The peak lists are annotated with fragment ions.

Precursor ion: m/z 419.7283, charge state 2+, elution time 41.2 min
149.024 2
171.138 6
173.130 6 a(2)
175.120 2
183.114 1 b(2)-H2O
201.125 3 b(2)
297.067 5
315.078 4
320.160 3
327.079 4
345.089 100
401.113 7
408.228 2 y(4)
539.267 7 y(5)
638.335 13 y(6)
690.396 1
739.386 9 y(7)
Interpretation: VTVMGGFK
How sure: 99%
Mods: none | Elemental formula: C38H63N9O10S | Source protein: Glycoprotein hormones alpha chain (CGA, P01215) | Residues: 92-99 | Taxon: Homo sapiens | Residues whose order the peaks leave open: G5-K8

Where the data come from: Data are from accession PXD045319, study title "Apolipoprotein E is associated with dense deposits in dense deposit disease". In terms of species, the sample is from Homo sapiens. Sample conditions: material: laser-microdissected glomeruli (FFPE kidney biopsy); clinical group: C3 glomerulonephritis. Proteins were digested with trypsin.